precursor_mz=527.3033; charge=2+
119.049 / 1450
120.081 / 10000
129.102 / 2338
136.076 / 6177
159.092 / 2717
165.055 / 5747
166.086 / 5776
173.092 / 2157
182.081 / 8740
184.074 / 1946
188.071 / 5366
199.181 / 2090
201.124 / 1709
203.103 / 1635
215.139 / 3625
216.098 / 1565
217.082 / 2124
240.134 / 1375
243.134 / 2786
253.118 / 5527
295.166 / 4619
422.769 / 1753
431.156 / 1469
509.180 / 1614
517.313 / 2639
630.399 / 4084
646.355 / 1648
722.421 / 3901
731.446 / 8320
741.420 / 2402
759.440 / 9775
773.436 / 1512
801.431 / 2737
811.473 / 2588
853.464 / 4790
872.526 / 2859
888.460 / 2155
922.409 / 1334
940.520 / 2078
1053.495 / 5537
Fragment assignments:
120.081,imm. F
759.440,b6
182.081,y1
731.446,a6
136.076,imm. Y
295.166,y2
215.139,a2
872.526,b7
243.134,b2
517.313,internal-KQFL
811.473,y6
940.520,y7
646.355,b5
Best match: IEKQFLLY
Probability correct: 0.99
Modified residues: none | Chemical formula: C52H80N10O13 | Precursor mass error: +1.3 ppm | Matched intensity: 46% | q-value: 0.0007 | Protein: Vacuole membrane protein 1 (VMP1, Q96GC9) | Species: Homo sapiens | Residues the ladder does not order: K3-F5

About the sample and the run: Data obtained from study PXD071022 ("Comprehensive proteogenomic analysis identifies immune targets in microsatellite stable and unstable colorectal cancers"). Sampled organism(s): Homo sapiens. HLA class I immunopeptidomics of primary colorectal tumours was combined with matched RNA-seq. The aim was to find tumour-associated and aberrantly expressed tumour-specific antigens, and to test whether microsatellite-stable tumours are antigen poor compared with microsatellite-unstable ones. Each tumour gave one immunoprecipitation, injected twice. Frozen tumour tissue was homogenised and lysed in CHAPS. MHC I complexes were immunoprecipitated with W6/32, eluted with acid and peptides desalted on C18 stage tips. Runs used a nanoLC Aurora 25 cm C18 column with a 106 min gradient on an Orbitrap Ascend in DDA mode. The sample: material: primary tumor tissue (large intestine); clinical group: colorectal adenocarcinoma; extract: HLA class I peptides (W6/32 immunoprecipitation). No protease was added before measurement. Tandem mass spectra were obtained on Orbitrap Ascend.